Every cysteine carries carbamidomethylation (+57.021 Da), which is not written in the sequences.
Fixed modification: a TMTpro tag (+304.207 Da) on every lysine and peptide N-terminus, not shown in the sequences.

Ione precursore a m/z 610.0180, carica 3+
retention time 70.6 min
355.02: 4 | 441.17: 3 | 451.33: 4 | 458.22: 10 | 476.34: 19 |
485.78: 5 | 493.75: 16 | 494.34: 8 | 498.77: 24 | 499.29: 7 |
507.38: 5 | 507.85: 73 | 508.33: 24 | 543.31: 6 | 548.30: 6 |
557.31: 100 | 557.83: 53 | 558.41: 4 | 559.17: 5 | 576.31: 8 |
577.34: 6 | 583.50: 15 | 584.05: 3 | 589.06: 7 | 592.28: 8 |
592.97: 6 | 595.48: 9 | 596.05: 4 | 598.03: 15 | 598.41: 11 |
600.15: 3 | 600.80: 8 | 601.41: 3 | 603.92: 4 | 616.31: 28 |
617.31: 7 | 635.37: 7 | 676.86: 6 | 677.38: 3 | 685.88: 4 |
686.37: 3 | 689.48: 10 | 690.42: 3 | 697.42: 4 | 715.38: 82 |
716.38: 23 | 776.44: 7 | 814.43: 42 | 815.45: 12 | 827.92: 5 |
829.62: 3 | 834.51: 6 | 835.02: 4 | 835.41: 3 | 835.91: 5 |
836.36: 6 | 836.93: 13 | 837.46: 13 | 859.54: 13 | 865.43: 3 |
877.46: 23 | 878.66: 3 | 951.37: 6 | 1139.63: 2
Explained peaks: y3 458.22, y5 616.31, y6 715.38, y7 814.43, y8++ 476.34, y10 1139.63, b3 576.31, b4 689.48, b5 776.44, b6 877.46, b7++ 507.85, b8++ 557.31, b10++ 635.37, b11++ 685.88, y3-NH3 441.17, b6-H2O 859.54, b7-H2O++ 498.77, b9-H2O++ 598.03, y5 13C 617.31, b4 13C 690.42, y6 13C 716.38, y7 13C 815.45, b6 13C 878.66
Leading candidate: ITGISTHVVGTPWR [99%]
Precursor error: -0.3 ppm
Bonds covered: 9 of 13
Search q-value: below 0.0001
Observed mass: 1827.032 Da

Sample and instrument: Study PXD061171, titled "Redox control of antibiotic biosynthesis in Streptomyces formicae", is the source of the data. The sample comes from Streptomyces formicae. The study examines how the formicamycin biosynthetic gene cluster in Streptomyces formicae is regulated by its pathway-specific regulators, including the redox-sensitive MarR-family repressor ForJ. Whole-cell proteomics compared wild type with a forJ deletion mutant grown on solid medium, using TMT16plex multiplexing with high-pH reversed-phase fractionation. Recorded for this sample: material: whole-cell biomass; medium: SFM agar; time: 5 days growth. Proteins were proteolysed with trypsin. Run on Orbitrap Eclipse, fragmented with CID. Low-resolution MS/MS; allow 0.5 m/z on fragment masses.